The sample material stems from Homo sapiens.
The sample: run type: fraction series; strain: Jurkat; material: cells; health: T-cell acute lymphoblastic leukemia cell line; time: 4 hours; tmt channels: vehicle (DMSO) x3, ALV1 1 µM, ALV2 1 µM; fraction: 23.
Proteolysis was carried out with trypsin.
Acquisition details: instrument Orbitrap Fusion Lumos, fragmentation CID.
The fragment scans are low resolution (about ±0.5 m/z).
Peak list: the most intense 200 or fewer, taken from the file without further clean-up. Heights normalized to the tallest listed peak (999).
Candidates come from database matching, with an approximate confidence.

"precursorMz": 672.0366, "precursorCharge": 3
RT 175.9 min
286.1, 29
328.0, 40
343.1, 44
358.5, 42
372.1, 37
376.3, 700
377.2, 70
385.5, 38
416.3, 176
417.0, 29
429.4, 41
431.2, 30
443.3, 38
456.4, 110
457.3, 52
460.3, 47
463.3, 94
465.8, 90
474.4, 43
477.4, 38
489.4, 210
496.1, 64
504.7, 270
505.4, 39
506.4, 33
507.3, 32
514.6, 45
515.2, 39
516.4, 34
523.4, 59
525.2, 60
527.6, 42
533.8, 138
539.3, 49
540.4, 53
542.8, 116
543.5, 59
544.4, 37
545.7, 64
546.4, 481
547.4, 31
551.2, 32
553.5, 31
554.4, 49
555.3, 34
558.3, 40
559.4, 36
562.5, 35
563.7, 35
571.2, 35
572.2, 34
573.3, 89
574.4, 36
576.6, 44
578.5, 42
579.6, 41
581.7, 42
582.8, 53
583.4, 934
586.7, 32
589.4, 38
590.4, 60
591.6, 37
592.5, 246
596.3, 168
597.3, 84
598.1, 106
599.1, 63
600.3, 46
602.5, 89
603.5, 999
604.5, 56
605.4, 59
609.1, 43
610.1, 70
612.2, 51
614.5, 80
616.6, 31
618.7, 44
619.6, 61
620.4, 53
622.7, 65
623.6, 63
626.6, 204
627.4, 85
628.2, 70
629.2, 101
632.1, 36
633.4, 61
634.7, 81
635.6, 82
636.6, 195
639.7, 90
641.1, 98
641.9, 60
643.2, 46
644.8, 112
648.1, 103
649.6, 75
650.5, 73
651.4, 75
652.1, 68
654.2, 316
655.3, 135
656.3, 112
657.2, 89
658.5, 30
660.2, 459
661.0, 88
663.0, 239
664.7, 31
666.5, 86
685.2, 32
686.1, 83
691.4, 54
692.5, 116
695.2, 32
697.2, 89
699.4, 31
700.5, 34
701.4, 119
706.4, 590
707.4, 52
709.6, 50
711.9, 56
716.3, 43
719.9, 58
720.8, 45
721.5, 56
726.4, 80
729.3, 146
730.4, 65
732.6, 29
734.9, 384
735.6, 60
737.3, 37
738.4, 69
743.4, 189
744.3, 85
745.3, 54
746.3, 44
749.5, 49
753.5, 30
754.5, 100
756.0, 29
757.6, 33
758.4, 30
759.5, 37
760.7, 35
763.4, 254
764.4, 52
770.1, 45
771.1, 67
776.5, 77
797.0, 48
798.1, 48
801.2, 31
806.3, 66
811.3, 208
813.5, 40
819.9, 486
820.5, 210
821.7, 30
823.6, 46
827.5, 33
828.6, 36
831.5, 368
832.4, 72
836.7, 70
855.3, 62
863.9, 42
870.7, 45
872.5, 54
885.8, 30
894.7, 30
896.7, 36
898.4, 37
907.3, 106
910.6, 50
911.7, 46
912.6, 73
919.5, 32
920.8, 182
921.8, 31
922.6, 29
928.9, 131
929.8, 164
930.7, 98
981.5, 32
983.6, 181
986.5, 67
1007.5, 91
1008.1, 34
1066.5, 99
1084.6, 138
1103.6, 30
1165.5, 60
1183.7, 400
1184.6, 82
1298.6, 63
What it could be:
* (tmt)-VNFDDYTVN(deam)LGGLK(tmt) [0.98]
Mods: a TMT 6/10/11-plex tag on the N-terminus, deamidation on N9 and a TMT 6/10/11-plex tag on K14
Matched intensity: 40%
Bond coverage: 10 of 13
From protein: Glutamine--fructose-6-phosphate aminotransferase [isomerizing] 1 (GFPT1, Q06210)
Species: Homo sapiens
Annotation:
- y1, 376.3
- y1 isotope, 377.2
- y6++, 416.3
- b2, 443.3
- y7++, 465.8
- y2, 489.4
- b7-H2O++, 533.8
- b7++, 542.8
- y3, 546.4
- y3 isotope, 547.4
- b8-H2O++, 583.4
- b3, 590.4
- b8++, 592.5
- y9++, 598.1
- y4, 603.5
- y4 isotope, 604.5
- b10++, 706.4
- b11++, 734.9
- b12-H2O++, 754.5
- b12++, 763.4
- b13++, 819.9
- b5, 820.5
- b5 isotope, 821.7
- y6, 831.5
- y6 isotope, 832.4
- b6, 983.6
- b7, 1084.6
- b8, 1183.7
- b8 isotope, 1184.6